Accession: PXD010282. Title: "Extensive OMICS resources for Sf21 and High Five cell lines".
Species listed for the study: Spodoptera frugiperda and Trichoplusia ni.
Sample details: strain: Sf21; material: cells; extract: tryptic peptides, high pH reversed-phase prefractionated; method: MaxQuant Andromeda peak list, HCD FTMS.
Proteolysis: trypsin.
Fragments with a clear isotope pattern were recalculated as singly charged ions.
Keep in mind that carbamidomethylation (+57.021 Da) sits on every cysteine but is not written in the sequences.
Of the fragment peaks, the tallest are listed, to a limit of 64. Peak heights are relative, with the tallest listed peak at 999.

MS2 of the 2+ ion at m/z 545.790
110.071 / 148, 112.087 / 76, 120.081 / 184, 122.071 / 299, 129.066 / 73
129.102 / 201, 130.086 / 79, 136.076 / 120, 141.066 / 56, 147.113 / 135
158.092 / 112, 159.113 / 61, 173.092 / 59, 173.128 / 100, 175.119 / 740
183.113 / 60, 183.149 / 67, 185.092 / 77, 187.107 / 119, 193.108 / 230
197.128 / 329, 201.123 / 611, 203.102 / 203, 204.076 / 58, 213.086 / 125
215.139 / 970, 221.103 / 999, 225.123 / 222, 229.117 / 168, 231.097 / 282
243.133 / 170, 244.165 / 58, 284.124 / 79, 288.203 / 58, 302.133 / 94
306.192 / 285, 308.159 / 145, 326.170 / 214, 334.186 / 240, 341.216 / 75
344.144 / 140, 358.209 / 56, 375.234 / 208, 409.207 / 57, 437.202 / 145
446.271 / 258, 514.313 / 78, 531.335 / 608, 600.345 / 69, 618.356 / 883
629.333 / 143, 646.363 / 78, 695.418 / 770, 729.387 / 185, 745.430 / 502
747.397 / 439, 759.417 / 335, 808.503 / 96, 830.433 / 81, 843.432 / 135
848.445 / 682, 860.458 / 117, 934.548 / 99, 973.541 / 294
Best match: ELTEATASLR
How sure: 99%
Elemental formula: C45H79N13O18; Neutral mass: 1089.565 Da; Residues the ladder does not order: E1-L2, A5-T6
Peak labels: 112.087 [R-NH3 immonium], 158.092 [y1-NH3+], 175.119 [y1+], 215.139 [a2+], 225.123 [b2-H2O+], 243.133 [b2+], 284.124 [internal-TEA-H2O], 288.203 [y2+], 302.133 [internal-TEA], 326.170 [b3-H2O+], 358.209 [y3-NH3+], 375.234 [y3+], 446.271 [y4+], 600.345 [y6-H2O+], 618.356 [y6+], 729.387 [y7-H2O+], 747.397 [y7+], 830.433 [y8-H2O+], 848.445 [y8+]